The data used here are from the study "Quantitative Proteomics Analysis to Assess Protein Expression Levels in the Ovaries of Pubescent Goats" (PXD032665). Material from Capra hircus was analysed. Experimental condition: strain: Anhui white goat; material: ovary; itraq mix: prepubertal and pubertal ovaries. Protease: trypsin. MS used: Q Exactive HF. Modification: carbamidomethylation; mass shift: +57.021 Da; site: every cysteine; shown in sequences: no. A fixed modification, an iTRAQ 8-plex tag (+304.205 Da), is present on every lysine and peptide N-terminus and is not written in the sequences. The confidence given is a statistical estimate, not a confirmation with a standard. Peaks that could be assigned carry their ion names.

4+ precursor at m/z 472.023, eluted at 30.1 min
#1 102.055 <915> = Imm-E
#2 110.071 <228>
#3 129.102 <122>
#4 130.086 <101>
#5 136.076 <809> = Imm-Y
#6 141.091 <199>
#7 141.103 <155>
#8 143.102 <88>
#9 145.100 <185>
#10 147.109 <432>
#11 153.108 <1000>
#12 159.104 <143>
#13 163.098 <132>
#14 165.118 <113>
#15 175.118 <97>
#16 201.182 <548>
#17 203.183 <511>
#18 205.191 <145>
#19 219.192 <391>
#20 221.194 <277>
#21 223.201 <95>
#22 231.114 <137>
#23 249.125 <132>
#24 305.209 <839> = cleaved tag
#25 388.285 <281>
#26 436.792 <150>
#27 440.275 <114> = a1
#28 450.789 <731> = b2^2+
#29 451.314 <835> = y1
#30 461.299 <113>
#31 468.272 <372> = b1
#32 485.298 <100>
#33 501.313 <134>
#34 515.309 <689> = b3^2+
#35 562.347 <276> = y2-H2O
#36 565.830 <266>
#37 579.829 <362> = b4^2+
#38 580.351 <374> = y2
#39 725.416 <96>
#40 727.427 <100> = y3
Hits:
#1 YKEEFEK (99%)
Modifications: only the fixed ones | Theoretical neutral mass: 1884.0761 Da | Matched intensity: 50% | Bond coverage: 6 of 6 | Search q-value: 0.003 | Precursor neutral mass: 1884.063 Da